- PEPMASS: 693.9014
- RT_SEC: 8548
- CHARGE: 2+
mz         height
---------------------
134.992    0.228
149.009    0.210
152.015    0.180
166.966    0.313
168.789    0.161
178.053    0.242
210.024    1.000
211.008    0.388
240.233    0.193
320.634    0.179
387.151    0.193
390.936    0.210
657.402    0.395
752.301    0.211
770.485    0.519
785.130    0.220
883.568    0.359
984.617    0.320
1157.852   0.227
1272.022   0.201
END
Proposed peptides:
- VSDTTLLQQLIR	90%
Modified residues: none
Molecular formula: C60H107N17O20
Calculated monoisotopic mass: 1385.7878 Da
Matched intensity: 27%
Stretches of unproven order: V1-T4, Q8-R12
Peak assignments: 657.402 y5, 770.485 y6, 883.568 y7, 984.617 y8

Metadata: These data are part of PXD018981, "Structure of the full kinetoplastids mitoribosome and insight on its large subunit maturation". Species in the dataset: Leishmania tarentolae and Trypanosoma cruzi cruzi. Proteins were subjected to digestion with trypsin. Mass spectrometer used: Q Exactive.